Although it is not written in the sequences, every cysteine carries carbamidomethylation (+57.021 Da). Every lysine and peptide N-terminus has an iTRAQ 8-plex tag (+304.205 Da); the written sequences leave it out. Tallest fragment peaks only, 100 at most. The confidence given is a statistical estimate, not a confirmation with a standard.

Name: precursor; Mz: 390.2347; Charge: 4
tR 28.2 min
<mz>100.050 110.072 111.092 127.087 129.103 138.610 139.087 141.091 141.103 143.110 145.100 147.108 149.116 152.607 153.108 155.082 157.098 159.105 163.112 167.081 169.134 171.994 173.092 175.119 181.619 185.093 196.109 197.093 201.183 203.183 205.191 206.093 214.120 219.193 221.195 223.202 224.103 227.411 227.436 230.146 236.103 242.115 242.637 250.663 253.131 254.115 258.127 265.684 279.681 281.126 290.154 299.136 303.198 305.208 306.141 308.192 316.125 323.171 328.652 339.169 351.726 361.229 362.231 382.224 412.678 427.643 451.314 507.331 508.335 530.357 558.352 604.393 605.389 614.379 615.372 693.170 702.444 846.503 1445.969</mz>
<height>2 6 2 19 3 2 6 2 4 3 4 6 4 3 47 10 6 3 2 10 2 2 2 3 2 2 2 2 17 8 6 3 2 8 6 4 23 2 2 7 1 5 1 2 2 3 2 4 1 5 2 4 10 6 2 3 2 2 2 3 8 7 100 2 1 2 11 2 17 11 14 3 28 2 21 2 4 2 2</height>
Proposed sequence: GPVGPSGPPGK - secure
PTMs: only the fixed ones | Precursor mass error: -2.5 ppm | Intensity explained: 50% | Neutral mass: 1556.910 Da | Order taken from the database: P2-V3, S6-G7
Peaks accounted for: y1 451.314, y2 508.335, y3 605.389, y3++ 303.198, y4 702.444, y4++ 351.726, y6 846.503, b1 362.231, b3 558.352, b4 615.372, a3 530.357, int(GP-CO) 127.087, int(VG-CO) 129.103, int(GP) 155.082, int(VG) 157.098, int(PS-H2O) 167.081, int(PS) 185.093

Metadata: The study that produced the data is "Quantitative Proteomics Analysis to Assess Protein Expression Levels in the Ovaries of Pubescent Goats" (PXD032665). Species of origin: Capra hircus. The sample: strain: Anhui white goat; material: ovary; itraq mix: prepubertal and pubertal ovaries. enzyme=trypsin. Instrument used: Q Exactive HF.